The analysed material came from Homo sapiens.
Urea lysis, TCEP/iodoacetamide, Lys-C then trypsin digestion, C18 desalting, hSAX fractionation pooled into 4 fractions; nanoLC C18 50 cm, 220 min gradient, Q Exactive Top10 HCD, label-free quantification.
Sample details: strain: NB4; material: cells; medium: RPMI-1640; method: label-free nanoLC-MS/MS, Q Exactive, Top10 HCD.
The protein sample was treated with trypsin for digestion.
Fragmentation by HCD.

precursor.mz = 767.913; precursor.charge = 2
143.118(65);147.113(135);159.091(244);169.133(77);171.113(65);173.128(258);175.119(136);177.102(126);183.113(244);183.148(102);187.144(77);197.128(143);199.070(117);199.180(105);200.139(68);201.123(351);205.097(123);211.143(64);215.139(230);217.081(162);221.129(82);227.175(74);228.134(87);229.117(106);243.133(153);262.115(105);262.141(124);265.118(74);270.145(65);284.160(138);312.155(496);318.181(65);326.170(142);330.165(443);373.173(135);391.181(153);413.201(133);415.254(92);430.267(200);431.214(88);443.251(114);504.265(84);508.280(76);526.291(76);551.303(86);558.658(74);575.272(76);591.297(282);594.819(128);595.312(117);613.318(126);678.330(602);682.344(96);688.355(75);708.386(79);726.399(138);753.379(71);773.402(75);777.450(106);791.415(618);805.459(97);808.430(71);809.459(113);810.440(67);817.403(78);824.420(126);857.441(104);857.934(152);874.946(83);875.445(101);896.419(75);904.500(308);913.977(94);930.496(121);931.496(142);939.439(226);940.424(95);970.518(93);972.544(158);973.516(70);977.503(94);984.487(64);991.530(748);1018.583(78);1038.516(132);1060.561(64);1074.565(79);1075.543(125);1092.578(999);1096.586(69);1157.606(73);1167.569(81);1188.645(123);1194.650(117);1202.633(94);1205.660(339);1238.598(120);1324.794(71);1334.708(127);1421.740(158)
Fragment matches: 147.113 y1, 262.141 y2, 391.181 y3, 504.265 y4, 591.297 y5, 678.330 y6, 791.415 y7, 904.500 y8, 991.530 y9, 1092.578 y10, 1205.660 y11, 1334.708 y12, 1421.740 y13, 201.123 b2, 330.165 b3, 443.251 b4, 373.173 y3-H2O, 773.402 y7-H2O, 973.516 y9-H2O, 1074.565 y10-H2O, 1075.543 y10-NH3, 1188.645 y11-NH3, 594.819 y11-NH3^2, 183.113 b2-H2O, 312.155 b3-H2O, 526.291 b5-H2O, 613.318 b6-H2O, 726.399 b7-H2O, 173.128 a2, 415.254 a4, 187.144 internal LT-CO, 197.128 internal LT-H2O, 199.070 internal SQ[+0.9840]-H2O, 199.180 internal LL-CO, 215.139 internal LT, 217.081 internal SQ[+0.9840], 227.175 internal LL, 243.133 internal Q[+0.9840]L, 431.214 internal SQ[+0.9840]LT
Proposed sequence: LSQ[+0.9840]LTSLLSSIEDK (99%)
Modified residues: deamidation on Q3
Calculated mass: 1533.8138 Da
Explained intensity: 59%
Bond coverage: 13 of 13
Protein match: Phosphatidylinositol 3,4,5-trisphosphate 5-phosphatase 1 (INPP5D, Q92835)
Protein positions: 265-278
Species: Homo sapiens
Residues whose order the peaks leave open: none